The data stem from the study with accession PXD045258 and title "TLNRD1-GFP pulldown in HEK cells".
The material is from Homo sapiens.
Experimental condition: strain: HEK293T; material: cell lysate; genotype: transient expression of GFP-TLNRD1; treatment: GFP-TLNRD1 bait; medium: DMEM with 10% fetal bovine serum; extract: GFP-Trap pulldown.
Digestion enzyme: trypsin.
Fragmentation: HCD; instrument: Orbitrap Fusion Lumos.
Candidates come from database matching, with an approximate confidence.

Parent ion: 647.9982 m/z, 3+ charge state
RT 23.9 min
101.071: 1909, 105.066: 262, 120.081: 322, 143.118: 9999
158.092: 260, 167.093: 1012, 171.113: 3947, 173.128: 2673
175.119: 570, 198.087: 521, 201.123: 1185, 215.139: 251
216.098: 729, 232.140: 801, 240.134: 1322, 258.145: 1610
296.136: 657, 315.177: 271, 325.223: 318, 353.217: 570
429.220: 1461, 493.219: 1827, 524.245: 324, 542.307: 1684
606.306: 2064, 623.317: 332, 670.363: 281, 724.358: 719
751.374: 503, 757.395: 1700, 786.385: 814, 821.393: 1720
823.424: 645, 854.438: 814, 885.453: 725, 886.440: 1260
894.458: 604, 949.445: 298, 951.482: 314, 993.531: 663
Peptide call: GLSILTH[Carbamidomethyl]DVQSQLNM[Oxidation]GR
Match confidence: moderate
Neutral mass: 1940.973 Da
Assigned peaks: {"immonium Q": 101.071, "a2": 143.118, "y1-NH3": 158.092, "b2": 171.113, "internal LS-CO": 173.128, "y1": 175.119, "internal QS-H2O": 198.087, "internal LS": 201.123, "internal LT": 215.139, "internal QS": 216.098, "y2": 232.140, "b3-H2O": 240.134, "b3": 258.145, "internal TH[Carbamidomethyl]": 296.136, "y3-CH4SO": 315.177, "b4-H2O": 353.217, "y4-CH4SO": 429.220, "y4": 493.219, "internal LTH[Carbamidomethyl]D": 524.245, "y5-CH4SO": 542.307, "y5": 606.306, "y6-CH4SO": 670.363, "y7-CH4SO": 757.395, "y13^2": 786.385, "y7": 821.393, "y15-CH4SO^2": 854.438, "y8-CH4SO": 885.453, "y15^2": 886.440, "y8": 949.445, "b9": 993.531}